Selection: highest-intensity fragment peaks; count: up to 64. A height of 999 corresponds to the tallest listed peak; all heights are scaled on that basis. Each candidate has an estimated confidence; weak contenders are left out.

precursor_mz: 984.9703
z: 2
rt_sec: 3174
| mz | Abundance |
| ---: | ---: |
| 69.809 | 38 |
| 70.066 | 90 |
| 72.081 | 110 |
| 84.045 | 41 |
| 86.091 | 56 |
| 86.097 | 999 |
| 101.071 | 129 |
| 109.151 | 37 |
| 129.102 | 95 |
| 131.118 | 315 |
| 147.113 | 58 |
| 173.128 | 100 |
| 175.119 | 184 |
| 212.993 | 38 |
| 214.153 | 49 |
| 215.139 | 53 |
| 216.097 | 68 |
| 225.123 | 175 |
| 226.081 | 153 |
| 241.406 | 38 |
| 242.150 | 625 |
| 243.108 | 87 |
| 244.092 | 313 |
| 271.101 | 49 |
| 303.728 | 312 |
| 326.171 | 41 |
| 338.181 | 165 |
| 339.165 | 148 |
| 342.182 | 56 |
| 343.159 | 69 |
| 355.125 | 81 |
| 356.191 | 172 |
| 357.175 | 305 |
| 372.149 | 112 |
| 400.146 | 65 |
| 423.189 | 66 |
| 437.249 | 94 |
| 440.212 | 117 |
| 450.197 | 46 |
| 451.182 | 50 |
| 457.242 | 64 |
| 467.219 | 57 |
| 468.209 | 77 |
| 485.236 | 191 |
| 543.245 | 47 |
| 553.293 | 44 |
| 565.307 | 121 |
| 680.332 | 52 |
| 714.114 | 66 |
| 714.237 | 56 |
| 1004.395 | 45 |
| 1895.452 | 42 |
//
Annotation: 175.119 (y1), 338.181 (y2), 437.249 (y3), 565.307 (y4), 680.332 (y5), 242.150 (b2), 356.191 (b3), 485.236 (b4), 225.123 (b2-NH3), 339.165 (b3-NH3), 467.219 (b4-H2O), 468.209 (b4-NH3), 214.153 (a2), 457.242 (a4), 215.139 (LT internal), 216.097 (NE-CO internal), 226.081 (NE-H2O internal), 243.108 (QN internal), 244.092 (NE internal), 343.159 (DQV internal), 357.175 (NEL internal), 372.149 (QNE internal), 72.081 (Imm-V), 84.045 (Imm-E-H2O), 86.097 (Imm-L/I), 101.071 (Imm-Q)
Plausible peptides:
#1 LQNELTEAFNEDQVYR (99%)
PTMs: none
Chemical formula: C85H129N23O31
Calculated mass: 1967.9225 Da
Matched intensity: 69%
Bonds covered: 8 of 15
Protein: Glucose-6-phosphate 1-dehydrogenase (zwf, A0ABN9YYD4)
Location: 160-175
Organism: Fructobacillus tropaeoli
Order not shown by the fragments: L1-Q2, L5-E11

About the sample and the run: The sample under study is from Fructobacillus tropaeoli. The study examines how the lactic acid bacterium Fructobacillus tropaeoli CRL 2034 makes selenoproteins. Cells were grown with 0 or 5 ppm selenium, and their cell-free extracts were separated by size-exclusion chromatography with selenium detection by ICP-MS. The main selenium peak was then digested and analysed by shotgun proteomics. Conditions of this sample: strain: CRL 2034; material: cell-free extract; medium: MRSf; time: 24 h growth; extract: size-exclusion chromatography selenium peak fraction, trypsin digest. Digestion protease: trypsin. Instrument: Q Exactive HF (fragmentation by HCD).